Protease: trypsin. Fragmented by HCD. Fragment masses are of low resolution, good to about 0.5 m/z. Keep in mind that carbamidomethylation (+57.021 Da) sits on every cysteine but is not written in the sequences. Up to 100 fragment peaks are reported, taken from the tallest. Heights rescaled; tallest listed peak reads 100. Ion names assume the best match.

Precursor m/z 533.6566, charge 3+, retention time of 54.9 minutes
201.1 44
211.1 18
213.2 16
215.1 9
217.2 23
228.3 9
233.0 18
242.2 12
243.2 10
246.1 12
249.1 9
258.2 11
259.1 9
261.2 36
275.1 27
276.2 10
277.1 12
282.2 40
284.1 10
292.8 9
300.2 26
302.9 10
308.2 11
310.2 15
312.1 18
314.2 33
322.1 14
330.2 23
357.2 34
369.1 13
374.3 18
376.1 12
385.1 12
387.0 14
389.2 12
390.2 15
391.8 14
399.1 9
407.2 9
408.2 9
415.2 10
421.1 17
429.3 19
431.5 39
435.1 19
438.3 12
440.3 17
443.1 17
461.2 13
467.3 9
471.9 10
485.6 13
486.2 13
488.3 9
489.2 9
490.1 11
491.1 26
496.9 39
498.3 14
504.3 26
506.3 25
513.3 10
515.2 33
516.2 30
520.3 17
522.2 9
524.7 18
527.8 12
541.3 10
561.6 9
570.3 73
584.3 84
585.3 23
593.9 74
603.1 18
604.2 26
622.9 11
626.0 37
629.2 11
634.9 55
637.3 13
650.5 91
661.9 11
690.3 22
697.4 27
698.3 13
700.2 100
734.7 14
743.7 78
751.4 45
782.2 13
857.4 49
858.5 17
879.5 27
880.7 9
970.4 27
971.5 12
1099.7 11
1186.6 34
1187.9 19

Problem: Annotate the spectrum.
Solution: 275.1: y2 +KK, 374.3: y3 +V, 584.3: y5 +PL, 697.4: y6 +L, 857.4: y7 +C, 429.3: y7++, 1186.6: y10 +SEL, 593.9: y10++, 650.5: y11++ +L, 700.2: y12++ +V, 743.7: y13++ +S, 201.1: b2 +LS, 300.2: b3 +V, 258.2: y2-NH3, 357.2: y3-NH3, 585.3: y5 isotope, 698.3: y6 isotope, 858.5: y7 isotope

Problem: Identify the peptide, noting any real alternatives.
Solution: LSVLSELCLPLVKK (99%)